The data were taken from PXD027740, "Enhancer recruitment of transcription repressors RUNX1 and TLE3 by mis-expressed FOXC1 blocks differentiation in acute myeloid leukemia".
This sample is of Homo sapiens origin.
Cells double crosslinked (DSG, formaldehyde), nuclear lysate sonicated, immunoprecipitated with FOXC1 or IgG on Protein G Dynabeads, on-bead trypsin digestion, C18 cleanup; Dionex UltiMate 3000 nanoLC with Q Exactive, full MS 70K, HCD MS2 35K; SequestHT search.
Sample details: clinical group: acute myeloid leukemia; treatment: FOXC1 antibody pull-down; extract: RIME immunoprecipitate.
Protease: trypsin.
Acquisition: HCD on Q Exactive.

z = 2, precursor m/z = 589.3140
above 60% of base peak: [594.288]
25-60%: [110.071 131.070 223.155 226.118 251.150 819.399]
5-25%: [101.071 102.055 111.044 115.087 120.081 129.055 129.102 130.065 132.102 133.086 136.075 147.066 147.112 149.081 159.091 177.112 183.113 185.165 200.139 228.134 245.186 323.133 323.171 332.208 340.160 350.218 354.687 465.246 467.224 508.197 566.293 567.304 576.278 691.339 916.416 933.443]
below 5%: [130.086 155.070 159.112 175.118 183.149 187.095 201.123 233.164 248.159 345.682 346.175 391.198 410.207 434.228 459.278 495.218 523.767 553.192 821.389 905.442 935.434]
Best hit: HLVDEPQNLI
Confidence in the match: 0.99
Modifications: none
Theoretical neutral mass: 1176.6139 Da
Explained intensity: 59%
Backbone bonds with an ion: 8 of 9
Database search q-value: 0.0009
Source protein: Albumin (ALB, P02769)
Organism: Bos taurus
Observed mass: 1176.613 Da
Peptide ends: one end was not made by the enzyme
Peak identities: 101.07 imm(Q), 102.06 imm(E), 110.07 imm(H), 132.10 y1, 200.14 int. NL-28, 223.16 a2, 226.12 int. PQ, 228.13 int. NL, 245.19 y2, 251.15 b2, 332.21 b3-18, 340.16 int. PQN, 346.18 b6^2+, 350.22 b3, 410.21 b7^2+, 465.25 b4, 467.22 b8^2+, 523.77 b9^2+, 566.29 a5, 576.28 b5-18, 594.29 b5, 691.34 b6, 819.40 b7, 905.44 a8, 916.42 b8-17, 933.44 b8